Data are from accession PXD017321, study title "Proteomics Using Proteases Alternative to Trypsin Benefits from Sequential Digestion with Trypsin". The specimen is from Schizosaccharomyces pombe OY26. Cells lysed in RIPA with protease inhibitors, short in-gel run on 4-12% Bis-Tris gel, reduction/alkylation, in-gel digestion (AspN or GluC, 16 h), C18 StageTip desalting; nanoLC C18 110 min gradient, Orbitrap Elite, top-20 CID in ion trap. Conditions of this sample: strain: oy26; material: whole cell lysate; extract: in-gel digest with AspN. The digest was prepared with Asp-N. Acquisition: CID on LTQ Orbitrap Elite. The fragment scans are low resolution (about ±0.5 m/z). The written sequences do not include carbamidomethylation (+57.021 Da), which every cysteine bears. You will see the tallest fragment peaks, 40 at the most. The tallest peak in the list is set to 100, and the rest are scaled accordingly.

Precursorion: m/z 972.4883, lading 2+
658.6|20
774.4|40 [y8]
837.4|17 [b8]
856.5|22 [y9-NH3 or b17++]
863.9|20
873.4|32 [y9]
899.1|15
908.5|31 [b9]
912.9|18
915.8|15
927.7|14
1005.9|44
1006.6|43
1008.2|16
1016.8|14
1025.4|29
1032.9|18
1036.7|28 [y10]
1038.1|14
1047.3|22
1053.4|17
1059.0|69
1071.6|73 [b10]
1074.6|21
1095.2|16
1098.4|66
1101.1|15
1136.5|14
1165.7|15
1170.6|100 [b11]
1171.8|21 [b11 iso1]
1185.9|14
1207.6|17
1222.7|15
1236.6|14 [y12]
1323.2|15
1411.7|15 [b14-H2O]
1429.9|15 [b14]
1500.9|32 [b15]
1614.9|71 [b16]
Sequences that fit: {"DALTHAVEAYVSTAANPIT": "very strong, 99%"}
PTMs: none | Matched intensity: 46% | Bond coverage: 8 of 18 | Order taken from the database: D1-V7, S12-A14, P17-T19